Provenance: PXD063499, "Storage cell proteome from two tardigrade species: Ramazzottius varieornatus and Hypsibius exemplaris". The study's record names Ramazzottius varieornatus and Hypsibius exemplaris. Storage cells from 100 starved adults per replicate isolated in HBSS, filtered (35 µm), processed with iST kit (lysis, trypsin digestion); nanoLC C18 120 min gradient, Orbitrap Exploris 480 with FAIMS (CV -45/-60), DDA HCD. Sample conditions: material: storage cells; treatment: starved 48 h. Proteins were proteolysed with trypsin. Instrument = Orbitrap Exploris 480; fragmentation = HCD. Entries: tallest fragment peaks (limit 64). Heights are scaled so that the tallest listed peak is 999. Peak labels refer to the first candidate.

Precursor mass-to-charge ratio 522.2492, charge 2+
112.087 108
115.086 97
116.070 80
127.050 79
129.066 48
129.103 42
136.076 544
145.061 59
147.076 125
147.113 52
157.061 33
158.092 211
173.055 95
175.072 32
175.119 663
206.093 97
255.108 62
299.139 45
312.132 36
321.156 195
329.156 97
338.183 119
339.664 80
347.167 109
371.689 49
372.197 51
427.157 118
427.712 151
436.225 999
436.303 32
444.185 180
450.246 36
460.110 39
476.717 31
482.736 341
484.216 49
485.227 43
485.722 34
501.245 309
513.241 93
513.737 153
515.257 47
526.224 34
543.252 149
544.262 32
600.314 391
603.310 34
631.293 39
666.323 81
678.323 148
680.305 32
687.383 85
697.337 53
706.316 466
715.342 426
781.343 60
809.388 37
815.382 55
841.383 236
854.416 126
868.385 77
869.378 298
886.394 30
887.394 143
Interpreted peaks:
m/z 175.119: y1
m/z 338.183: y2
m/z 501.245: y3
m/z 600.314: y4
m/z 715.342: y5
m/z 436.225: y6++
m/z 173.055: b2
m/z 329.156: b3
m/z 444.185: b4
m/z 543.252: b5
m/z 706.316: b6
m/z 869.378: b7
m/z 158.092: y1-NH3
m/z 321.156: y2-NH3
m/z 484.216: y3-NH3
m/z 697.337: y5-H2O
m/z 854.416: y6-NH3
m/z 427.712: y6-NH3++
m/z 485.227: y7-NH3++
m/z 312.132: b3-NH3
m/z 427.157: b4-NH3
m/z 526.224: b5-NH3
m/z 145.061: a2
m/z 515.257: a5
m/z 678.323: a6
m/z 841.383: a7
m/z 513.241: prec-H2O++
m/z 513.737: prec-NH3++
m/z 112.087: imm. R-NH3
m/z 136.076: imm. Y
Leading candidate: GDRDVYYR
Certainty: high, 99%
Modified residues: none
Precursor error: +0.6 ppm
Intensity explained: 74%
Bonds covered: 6 of 7
From protein: Uncharacterized protein (RvY_12594-1, A0A1D1VK14)
Residues: 120-127
Precursor neutral mass: 1042.484 Da
Cleavage: one end was not made by the enzyme
Residues the ladder does not order: G1-D2